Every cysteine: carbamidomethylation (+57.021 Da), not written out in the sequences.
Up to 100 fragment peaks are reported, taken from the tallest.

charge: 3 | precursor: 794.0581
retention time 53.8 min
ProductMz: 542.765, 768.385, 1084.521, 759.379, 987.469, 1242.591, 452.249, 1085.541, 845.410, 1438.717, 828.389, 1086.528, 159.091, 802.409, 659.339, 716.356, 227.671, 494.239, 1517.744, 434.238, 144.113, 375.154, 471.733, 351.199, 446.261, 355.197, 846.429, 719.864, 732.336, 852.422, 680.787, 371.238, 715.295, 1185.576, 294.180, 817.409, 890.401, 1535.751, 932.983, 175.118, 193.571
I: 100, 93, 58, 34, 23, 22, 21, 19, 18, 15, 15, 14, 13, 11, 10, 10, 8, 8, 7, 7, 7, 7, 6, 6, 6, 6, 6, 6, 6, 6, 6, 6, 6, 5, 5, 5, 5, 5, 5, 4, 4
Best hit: K[+43.0058]ISSEAWPPVGTPPSSESEPVR 0.30; or [+43.0058]-KISSEAWPPVGTPPSSESEPVR 0.05
Neutral mass: 2379.152 Da
Explained peaks under the best match: y1 at 175.118 | y3 at 371.238 | y6 at 716.356 | y9 at 987.469 | y9^2 at 494.239 | y10 at 1084.521 | y10^2 at 542.765 | y11 at 1185.576 | y12 at 1242.591 | y14 at 1438.717 | y14^2 at 719.864 | y15 at 1535.751 | y15^2 at 768.385 | b6 at 659.339 | b7 at 845.410 | b8^2 at 471.733 | y15-H2O at 1517.744 | y15-H2O^2 at 759.379 | y16-H2O^2 at 852.422 | b3-NH3 at 355.197 | b7-NH3 at 828.389 | a1 at 144.113 | internal-PPV at 294.180 | internal-PPVG at 351.199 | internal-PPVGT at 452.249 | W immonium at 159.091

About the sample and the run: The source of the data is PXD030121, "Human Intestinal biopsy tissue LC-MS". Species: Homo sapiens. Recorded for this sample: material: colon biopsy tissue; clinical group: severe ulcerative colitis; treatment: none (no infliximab history). Digestion was done with trypsin. Fragmentation: HCD; instrument: Orbitrap Exploris 480.